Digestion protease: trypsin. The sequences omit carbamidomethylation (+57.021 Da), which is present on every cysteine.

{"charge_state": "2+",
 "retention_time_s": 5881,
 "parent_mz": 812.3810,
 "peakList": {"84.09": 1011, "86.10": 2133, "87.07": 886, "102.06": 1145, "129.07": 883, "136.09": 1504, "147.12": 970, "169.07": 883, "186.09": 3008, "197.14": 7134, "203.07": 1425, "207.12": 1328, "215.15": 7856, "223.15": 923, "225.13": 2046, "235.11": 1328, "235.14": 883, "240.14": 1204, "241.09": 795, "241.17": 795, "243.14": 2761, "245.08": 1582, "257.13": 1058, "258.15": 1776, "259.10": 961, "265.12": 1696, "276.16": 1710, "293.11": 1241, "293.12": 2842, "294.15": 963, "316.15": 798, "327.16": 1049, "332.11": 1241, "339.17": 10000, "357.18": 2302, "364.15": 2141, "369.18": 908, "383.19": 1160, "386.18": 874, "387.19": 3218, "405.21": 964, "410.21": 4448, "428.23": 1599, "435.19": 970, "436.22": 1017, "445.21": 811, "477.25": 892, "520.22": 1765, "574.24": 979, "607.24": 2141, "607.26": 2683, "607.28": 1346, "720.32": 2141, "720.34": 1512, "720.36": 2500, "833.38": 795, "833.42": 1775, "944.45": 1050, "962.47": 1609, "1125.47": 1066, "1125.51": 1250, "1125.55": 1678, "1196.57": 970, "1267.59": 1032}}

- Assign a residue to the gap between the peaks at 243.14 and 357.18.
  They sit 114.04 apart, and that matches asparagine (N) (residue mass 114.04).

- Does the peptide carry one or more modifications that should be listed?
  Nope.

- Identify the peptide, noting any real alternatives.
  EINAAYEILSDEEK
Conf.: high, 99%

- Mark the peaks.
  y1 = 147.12, y2 = 276.16, y3 = 405.21, y4 = 520.22, y5 = 607.26, y6 = 720.34, y7 = 833.42, y8 = 962.47, y9 = 1125.55, y10 = 1196.57, y11 = 1267.59, b2 = 243.14, b3 = 357.18, b4 = 428.23, y2-18 = 258.15, y3-18 = 387.19, y8-18 = 944.45, b2-18 = 225.13, b3-18 = 339.17, b4-18 = 410.21, a2 = 215.15, int(AY) = 235.11, int(EE) = 259.10, int(LSD) = 316.15, int(SDE) = 332.11, int(AYE) = 364.15, int(AAYE) = 435.19

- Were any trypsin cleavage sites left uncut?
  The peptide contains none.

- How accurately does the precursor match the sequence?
  Calculation gives m/z 812.3910, hence an error of -12.4 ppm.

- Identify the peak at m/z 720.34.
  What appears at m/z 720.34 is y6, namely the last 6 residues (LSDEEK), charge 1+.

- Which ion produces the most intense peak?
  Ion: b3-18. m/z: 339.17. Corresponds to the first 3 residues (EIN), charge 1+ after loss of water.